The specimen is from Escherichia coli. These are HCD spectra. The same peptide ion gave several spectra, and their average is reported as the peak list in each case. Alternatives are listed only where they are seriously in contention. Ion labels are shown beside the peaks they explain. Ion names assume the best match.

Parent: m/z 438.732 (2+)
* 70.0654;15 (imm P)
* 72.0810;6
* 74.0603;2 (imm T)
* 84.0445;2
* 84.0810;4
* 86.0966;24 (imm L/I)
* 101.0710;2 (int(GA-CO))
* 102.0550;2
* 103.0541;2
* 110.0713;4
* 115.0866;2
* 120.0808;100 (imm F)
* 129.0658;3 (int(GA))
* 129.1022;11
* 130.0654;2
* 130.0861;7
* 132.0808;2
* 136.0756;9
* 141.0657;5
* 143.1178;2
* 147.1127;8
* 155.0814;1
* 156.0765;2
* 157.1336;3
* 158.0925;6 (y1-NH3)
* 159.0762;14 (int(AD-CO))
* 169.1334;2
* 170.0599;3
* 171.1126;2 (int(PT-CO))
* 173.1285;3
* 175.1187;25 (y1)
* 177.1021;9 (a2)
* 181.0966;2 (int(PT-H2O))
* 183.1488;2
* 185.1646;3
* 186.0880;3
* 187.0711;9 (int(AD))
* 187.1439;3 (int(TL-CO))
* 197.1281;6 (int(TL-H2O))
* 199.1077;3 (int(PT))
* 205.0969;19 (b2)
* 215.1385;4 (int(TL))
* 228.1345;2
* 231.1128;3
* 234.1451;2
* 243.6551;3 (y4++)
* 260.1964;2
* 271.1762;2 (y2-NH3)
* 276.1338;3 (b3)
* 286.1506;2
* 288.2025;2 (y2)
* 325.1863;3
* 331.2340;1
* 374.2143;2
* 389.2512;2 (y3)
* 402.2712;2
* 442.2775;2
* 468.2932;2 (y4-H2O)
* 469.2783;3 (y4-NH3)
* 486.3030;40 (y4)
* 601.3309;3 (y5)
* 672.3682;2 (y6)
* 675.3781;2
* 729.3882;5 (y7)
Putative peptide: FGADPTLR (confidence 99%)
Modifications: none
Theoretical neutral mass: 875.4501 Da
Bonds covered: 7 of 7
Residues the ladder does not order: none